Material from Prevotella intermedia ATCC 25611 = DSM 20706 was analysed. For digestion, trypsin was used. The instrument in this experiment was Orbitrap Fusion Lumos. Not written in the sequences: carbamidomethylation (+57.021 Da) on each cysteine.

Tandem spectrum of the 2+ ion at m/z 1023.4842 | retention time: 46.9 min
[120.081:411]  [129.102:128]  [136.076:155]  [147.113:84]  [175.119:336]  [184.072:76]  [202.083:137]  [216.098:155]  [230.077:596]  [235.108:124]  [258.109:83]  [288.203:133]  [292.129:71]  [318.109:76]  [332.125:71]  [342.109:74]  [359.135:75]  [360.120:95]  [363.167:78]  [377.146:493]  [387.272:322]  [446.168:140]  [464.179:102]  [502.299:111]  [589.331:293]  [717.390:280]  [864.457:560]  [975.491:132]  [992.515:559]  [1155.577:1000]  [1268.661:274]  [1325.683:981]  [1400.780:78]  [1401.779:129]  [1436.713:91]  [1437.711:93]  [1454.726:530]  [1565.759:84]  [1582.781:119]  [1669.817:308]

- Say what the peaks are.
  175.119 y1, 288.203 y2, 387.272 y3, 502.299 y4, 589.331 y5, 717.390 y6, 864.457 y7, 992.515 y8, 1155.577 y9, 1268.661 y10, 1325.683 y11, 1454.726 y12, 1582.781 y13, 1669.817 y14, 230.077 b2, 377.146 b3, 464.179 b4, 975.491 y8-NH3, 1436.713 y12-H2O, 1437.711 y12-NH3, 1565.759 y13-NH3, 359.135 b3-H2O, 360.120 b3-NH3, 446.168 b4-H2O, 202.083 a2, 216.098 int. SQ, 235.108 int. FS, 258.109 int. QE, 292.129 int. YQ, 363.167 int. FSQ, 120.081 imm F, 136.076 imm Y

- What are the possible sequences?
  #1 NDFSQEGLYQFQSDVIR - 0.99

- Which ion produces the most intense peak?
  Peak m/z 1155.577 -> y9: the last 9 residues (YQFQSDVIR), charge 1+.